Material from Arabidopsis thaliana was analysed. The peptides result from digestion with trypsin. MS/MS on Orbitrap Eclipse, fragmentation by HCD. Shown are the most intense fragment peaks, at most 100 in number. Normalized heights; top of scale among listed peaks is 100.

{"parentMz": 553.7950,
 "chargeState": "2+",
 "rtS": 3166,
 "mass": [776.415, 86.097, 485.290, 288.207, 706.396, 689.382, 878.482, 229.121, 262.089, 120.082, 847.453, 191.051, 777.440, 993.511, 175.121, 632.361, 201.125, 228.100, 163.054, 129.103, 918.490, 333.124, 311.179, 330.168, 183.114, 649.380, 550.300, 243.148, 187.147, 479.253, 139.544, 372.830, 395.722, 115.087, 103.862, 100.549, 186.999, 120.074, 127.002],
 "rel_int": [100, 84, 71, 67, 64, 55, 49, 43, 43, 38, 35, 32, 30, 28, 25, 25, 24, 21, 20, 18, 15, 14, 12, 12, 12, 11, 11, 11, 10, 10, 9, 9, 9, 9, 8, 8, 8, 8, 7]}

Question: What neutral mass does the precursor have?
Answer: The expression (m/z − 1.00728) × 2 evaluates to 1105.575 Da.

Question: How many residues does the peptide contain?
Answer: Residues: 10.

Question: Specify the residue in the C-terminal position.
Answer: R = arginine.

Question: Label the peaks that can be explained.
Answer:
175.121  y1
288.207  y2
550.300  y4
649.380  y5
706.396  y6
777.440  y7
878.482  y8
993.511  y9
229.121  b2
330.168  b3
201.125  a2
86.097  imm(L/I)
120.082  imm(F)

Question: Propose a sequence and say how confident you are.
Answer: IDTAGVFDIR
Assignment confidence: very high

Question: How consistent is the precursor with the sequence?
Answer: The m/z should be 553.7957 in theory, so the error is -1.2 ppm.

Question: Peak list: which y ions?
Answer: y1, y2, y4, y5, y6, y7, y8 and y9.

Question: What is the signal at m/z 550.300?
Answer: Ion y4 is the peak at m/z 550.300: the last 4 residues (FDIR), charge 1+.